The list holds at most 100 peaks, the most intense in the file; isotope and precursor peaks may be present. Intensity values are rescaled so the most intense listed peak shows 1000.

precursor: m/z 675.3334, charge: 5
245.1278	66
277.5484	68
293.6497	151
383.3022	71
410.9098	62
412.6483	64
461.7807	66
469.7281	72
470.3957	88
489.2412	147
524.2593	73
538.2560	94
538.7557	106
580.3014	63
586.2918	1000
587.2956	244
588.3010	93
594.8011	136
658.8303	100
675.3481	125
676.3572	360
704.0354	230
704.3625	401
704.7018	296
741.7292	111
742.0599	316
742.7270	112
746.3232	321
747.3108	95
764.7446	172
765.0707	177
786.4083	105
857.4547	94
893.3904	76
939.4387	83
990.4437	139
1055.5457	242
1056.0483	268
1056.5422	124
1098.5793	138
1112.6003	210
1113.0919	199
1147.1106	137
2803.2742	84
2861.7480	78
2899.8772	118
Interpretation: N[Deamidated]GRPHEFVHLQPARPISTALC[Carbamidomethyl]PFC[Carbamidomethyl]PGQER
Certainty: moderate
Other possibilities: none
Assignments:
m/z 586.2918: y5
m/z 746.3232: y6
m/z 1056.0483: b19++ iso1
m/z 587.2956: y5 iso1
m/z 1055.5457: b19++
m/z 704.0354: b19+++
m/z 293.6497: y5++
m/z 489.2412: y4
m/z 990.4437: y8
m/z 594.8011: b10++
m/z 1056.5422: b19++ iso2
m/z 741.7292: b20+++
m/z 538.7557: b9++ iso1
m/z 658.8303: b11++
m/z 538.2560: b9++
m/z 588.3010: y5 iso2
m/z 893.3904: y7
m/z 469.7281: b8++
m/z 245.1278: int PF

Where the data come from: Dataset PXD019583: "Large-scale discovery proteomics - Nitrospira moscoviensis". The sample was prepared from Nitrospira moscoviensis. Experimental condition: run type: fraction series; strain: M-1; genome: NZ_CP011801.1; material: cells; medium: NOB mineral salts medium with nitrite; setting: membrane bioreactor, steady state; extract: soluble protein fraction, high pH reversed-phase fractionated; fraction: high pH fraction 7. Protease for the digest: trypsin. Analysis was carried out on Q Exactive.